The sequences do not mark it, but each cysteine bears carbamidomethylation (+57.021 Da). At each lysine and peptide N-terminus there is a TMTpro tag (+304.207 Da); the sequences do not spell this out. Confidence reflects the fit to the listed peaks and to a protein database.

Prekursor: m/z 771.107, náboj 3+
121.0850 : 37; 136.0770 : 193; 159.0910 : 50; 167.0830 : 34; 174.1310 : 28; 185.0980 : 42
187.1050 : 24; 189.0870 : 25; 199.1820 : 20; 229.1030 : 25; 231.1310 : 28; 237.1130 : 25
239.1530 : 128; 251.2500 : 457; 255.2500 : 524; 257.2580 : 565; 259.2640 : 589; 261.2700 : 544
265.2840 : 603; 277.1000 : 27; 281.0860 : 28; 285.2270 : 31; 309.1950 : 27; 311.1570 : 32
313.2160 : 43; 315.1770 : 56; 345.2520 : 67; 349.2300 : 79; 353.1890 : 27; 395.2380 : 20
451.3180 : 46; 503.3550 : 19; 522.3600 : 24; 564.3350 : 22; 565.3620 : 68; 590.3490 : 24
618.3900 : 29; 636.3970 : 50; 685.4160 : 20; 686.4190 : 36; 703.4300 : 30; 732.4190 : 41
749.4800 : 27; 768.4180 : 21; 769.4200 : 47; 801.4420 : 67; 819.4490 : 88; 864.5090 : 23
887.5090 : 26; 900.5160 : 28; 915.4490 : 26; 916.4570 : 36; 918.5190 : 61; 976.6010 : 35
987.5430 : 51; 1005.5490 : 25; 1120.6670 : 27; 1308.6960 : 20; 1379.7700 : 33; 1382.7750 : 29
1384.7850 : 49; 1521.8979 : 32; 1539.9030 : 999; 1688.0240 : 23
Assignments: 451.3180 is y1; 565.3620 is y2; 636.3970 is y3; 749.4800 is y4; 864.5090 is y5; 503.3550 is b2; 732.4190 is b4; 819.4490 is b5; 918.5190 is b6; 1005.5490 is b7; 618.3900 is y3-18; 801.4420 is b5-18; 900.5160 is b6-18; 987.5430 is b7-18
Top candidate: VVDNSVSLSELDLANK [fairly high]
PTMs: only the fixed ones; Chemical formula: C88[13C]14H173N21[15N]4O34; Calculated mass: 2310.2928 Da; Explained intensity: 10%; Backbone bonds with an ion: 10 of 15; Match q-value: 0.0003; Neutral mass: 2310.299 Da

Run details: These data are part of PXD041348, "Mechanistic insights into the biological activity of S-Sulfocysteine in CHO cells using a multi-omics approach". The material is from Cricetulus griseus. Experimental condition: run type: fraction series; strain: CHO-K1 GS; material: cells; extract: tryptic peptides, high pH reversed-phase fraction; fraction: fraction 3. The proteins were cleaved with trypsin. Which instrument? timsTOF Pro.